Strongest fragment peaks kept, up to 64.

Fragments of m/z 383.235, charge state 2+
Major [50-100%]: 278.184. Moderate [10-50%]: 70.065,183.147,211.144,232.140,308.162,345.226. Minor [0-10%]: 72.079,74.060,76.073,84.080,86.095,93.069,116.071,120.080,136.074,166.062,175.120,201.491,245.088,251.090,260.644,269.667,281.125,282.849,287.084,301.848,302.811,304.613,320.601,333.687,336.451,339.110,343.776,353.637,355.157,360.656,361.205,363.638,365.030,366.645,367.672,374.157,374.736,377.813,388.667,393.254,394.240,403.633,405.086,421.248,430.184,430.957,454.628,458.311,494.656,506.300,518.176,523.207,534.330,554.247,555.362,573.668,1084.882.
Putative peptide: [Gln->pyro-Glu]-QVPIIGR - good
PTMs: cyclisation to pyroglutamate on the N-terminus; Elemental formula: C35H60N10O9; Calculated monoisotopic mass: 764.4545 Da; Explained intensity: 54%; Bonds covered: 5 of 6; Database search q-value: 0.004; Species: Haloferax mediterranei; Precursor neutral mass: 764.455 Da
What each peak is: P immonium = 70.065 | V immonium = 72.079 | L/I immonium = 86.095 | y1 = 175.120 | int PI = 211.144 | y2 = 232.140 | y5-NH3(2+) = 269.667 | y5(2+) = 278.184 | b3 = 308.162 | y3 = 345.226 | a4 = 393.254 | b4 = 421.248 | y4 = 458.311 | b5 = 534.330 | y5 = 555.362

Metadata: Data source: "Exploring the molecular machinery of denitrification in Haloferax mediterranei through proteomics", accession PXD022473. Sample: Haloferax mediterranei ATCC 33500. Sample conditions: strain: R-4 (ATCC 33500); material: membrane fraction (detergent micelles); genotype: wild type; treatment: anaerobic with 50 mM nitrate (denitrifying); time: 6 days anaerobic incubation; medium: 20% salt water with 0.5% yeast extract; extract: Triton X-100 solubilised membrane proteins; method: reversed-phase peptide LC, positive ESI QTOF, Auto MS/MS. The proteins were cleaved with trypsin. The fragments were produced by CID.